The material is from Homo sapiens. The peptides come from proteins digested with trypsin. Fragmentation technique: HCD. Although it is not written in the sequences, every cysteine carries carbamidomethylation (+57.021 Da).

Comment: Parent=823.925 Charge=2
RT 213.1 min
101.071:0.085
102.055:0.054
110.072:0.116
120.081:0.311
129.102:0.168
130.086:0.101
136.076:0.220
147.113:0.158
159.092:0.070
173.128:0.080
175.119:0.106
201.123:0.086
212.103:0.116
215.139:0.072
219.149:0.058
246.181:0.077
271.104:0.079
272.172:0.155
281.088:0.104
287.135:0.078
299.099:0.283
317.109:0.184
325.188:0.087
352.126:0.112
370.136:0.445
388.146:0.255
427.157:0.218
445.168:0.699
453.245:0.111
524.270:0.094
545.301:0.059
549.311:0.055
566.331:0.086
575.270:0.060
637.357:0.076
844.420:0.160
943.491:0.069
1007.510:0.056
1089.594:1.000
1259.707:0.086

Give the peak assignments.
imm(Q): 101.071
y1-H2O: 129.102
y1-NH3: 130.086
imm(Y): 136.076
y1: 147.113
internal PN: 212.103
y2: 246.181
internal GTAG: 287.135
b3-H2O: 299.099
b3: 317.109
internal IPN: 325.188
b4-H2O: 370.136
b4: 388.146
b5-H2O: 427.157
b5: 445.168
internal PNLQ: 453.245
y4: 524.270
y9++: 545.301
internal PNLQL: 566.331
y5: 637.357
y9: 1089.594
y11: 1259.707

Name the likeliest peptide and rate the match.
[Carbamyl]-DGTAGIPNLQLYDVK - almost certain, 99%

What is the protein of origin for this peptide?
Eukaryotic translation initiation factor 2A (EIF2A, Q9BY44), residues 101 to 115.

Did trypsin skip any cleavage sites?
Missed cleavages: none.